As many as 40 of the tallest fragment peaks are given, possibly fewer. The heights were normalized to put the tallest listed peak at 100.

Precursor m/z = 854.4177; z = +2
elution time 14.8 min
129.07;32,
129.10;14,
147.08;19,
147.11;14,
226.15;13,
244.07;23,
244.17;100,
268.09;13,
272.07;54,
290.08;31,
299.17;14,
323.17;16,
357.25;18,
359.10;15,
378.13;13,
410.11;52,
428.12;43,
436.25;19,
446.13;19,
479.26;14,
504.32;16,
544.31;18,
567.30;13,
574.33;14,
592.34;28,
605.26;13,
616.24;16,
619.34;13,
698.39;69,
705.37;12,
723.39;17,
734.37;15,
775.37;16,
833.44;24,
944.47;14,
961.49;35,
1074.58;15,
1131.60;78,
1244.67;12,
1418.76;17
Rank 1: EC[+57.0215]SSLGIQVDDFLPK
Estimated probability: 0.99
Modifications: carbamidomethylation on C2
Precursor mass error: +1.4 ppm
Backbone bonds with an ion: 11 of 14
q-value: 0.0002
Fragment ions: y1-H2O at 129.10 | y1 at 147.11 | y2-H2O at 226.15 | y2 at 244.17 | b2-H2O at 272.07 | b2 at 290.08 | int GIQ at 299.17 | y3 at 357.25 | b3-H2O at 359.10 | int DDF at 378.13 | b4-H2O at 446.13 | y4 at 504.32 | b6-H2O at 616.24 | y5 at 619.34 | y6 at 734.37 | y7 at 833.44 | y8-NH3 at 944.47 | y8 at 961.49 | y9 at 1074.58 | y10 at 1131.60 | y13 at 1418.76

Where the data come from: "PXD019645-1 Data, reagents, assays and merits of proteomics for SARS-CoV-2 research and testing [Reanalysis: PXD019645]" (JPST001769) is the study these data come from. Cleavage enzyme: trypsin. Spectra were acquired on Orbitrap Fusion Lumos.